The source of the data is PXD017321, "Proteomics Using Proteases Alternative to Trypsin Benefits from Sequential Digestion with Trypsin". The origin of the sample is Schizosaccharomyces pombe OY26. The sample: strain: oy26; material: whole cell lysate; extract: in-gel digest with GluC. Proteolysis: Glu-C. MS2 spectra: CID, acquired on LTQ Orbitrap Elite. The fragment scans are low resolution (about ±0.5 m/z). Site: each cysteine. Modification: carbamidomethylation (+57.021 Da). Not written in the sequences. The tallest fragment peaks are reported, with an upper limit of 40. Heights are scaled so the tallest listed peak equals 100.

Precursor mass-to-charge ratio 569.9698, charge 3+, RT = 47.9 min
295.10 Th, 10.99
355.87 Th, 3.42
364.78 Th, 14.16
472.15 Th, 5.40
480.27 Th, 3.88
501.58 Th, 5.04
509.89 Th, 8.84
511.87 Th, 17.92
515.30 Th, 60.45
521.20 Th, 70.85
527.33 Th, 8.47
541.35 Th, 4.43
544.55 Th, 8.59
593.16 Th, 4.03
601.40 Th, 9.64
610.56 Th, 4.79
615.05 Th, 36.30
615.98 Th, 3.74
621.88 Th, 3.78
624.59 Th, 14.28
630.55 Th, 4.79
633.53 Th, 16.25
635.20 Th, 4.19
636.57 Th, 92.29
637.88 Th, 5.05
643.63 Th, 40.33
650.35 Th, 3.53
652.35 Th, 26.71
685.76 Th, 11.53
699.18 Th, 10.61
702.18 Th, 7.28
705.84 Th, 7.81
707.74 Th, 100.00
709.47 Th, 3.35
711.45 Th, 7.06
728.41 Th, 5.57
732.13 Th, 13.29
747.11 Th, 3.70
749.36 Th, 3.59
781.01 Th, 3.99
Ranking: {"RARTKDCNLLGKFE": "near certain"}
Mods: only the fixed ones | Bonds covered: 5 of 13 | Precursor neutral mass: 1706.888 Da | Order not fixed by the main ion series: R1-D6, C7-L10
Matched peaks: 707.74 b12^2 | 521.20 b13^3 | 643.63 b11^2 | 615.05 b10^2 | 364.78 b6^2 | 295.10 y2 | 711.45 b6-NH3 | 728.41 b6 | 781.01 b13^2 | 480.27 y4